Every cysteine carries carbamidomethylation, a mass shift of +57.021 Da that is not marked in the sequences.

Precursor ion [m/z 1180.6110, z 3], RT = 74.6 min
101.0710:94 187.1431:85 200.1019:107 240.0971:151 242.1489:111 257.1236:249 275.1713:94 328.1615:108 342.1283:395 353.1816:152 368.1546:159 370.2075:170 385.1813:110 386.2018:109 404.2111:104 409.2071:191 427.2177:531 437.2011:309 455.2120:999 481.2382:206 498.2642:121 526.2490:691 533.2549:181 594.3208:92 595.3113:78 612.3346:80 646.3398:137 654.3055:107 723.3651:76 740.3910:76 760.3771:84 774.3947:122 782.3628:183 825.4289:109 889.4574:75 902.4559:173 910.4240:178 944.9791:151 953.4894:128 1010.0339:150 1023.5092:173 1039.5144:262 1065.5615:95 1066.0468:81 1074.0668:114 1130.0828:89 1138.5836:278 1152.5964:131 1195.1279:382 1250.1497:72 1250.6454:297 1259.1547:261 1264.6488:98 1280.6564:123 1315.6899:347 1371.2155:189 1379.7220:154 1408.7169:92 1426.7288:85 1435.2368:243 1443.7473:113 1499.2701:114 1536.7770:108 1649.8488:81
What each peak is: {"455.2120": "b4", "526.2490": "b5", "427.2177": "a4", "342.1283": "b3", "1195.1279": "y19++", "1315.6899": "y21++", "437.2011": "b4-H2O", "1250.6454": "y20-NH3++", "1138.5836": "y18++", "1039.5144": "y8", "1259.1547": "y20++", "257.1236": "int. QQ", "1435.2368": "y23-NH3++", "1371.2155": "y22-NH3++", "782.3628": "b7", "533.2549": "y4", "910.4240": "b8", "1023.5092": "b9", "902.4559": "y7", "370.2075": "int. QQL", "1379.7220": "y22++", "944.9791": "y15-NH3++", "1010.0339": "y16++", "646.3398": "y5", "1152.5964": "y9", "953.4894": "y15++", "1280.6564": "y10", "774.3947": "y6", "498.2642": "int. QQQL", "1499.2701": "y24-NH3++", "1074.0668": "y17++", "1443.7473": "y23++", "242.1489": "int. QL", "385.1813": "int. QQQ", "825.4289": "y13++", "386.2018": "y3-H2O", "1536.7770": "y12", "328.1615": "int. AQQ", "200.1019": "int. AQ", "654.3055": "b6", "404.2111": "y3", "1264.6488": "b11", "101.0710": "imm(Q)", "275.1713": "y2", "1408.7169": "y11", "1130.0828": "y18-NH3++", "760.3771": "y12-NH3++", "1649.8488": "y13", "889.4574": "y14++", "1250.1497": "y20-H2O++"}
Match: [Gln->pyro-Glu]-QETLAQQQLQLEQIQQLQQQLHQQLEEQK [99%]
Mass error: +2.7 ppm
Bond coverage: 25 of 28
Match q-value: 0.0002
Neutral mass: 3538.811 Da

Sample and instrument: The study's record names Mus musculus and Rattus norvegicus. Experimental condition: material: brain plasma membrane-enriched fraction; genotype: TRPC1 knockout; treatment: affinity purification with anti-TRPC1 antibodies (1A+1B); extract: solubilised in ComplexioLyte CL-91. The proteins were cleaved with trypsin.